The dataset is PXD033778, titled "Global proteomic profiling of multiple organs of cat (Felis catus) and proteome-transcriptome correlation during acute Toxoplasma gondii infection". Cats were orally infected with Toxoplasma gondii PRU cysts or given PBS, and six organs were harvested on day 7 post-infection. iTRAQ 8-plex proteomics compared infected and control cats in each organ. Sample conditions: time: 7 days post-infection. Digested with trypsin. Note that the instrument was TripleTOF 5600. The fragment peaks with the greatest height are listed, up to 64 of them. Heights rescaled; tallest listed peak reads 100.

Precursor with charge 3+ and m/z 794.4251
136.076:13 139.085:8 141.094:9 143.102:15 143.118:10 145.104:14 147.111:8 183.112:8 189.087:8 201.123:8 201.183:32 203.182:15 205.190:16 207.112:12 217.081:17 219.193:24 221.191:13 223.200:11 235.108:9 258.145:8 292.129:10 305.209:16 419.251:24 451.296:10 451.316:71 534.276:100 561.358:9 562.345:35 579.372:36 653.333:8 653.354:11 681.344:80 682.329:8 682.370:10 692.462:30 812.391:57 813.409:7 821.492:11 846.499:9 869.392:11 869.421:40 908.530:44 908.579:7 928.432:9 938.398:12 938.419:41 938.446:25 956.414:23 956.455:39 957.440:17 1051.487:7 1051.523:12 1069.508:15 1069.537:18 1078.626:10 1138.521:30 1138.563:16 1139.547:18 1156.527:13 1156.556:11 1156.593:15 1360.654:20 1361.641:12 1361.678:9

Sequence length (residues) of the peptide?
16 amino acid residues.

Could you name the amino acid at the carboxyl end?
Lysine, K.

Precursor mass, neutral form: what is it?
Neutral mass: 2380.253 Da; formula: (m/z − 1.00728) × 3.

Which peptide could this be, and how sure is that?
  [+304.2054]-NDFMGSLSFGISELQK[+304.2054]: high

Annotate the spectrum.
183.112 internal SL-18, 189.087 internal SE-28, 201.123 internal SL, 207.112 internal SF-28, 217.081 internal SE, 235.108 internal SF, 258.145 internal GSL, 292.129 internal SFG, 305.209 intact tag, 419.251 b1, 451.316 y1, 534.276 b2, 562.345 y2-17, 579.372 y2, 653.354 a3, 681.344 b3, 692.462 y3, 812.391 b4, 821.492 y4, 869.421 b5, 908.530 y5, 938.446 b6-18, 956.455 b6, 1051.523 b7-18, 1069.537 b7, 1078.626 y7, 1138.563 b8-18, 1139.547 b8-17, 1156.556 b8, 1360.654 b10

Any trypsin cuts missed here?
Zero missed sites.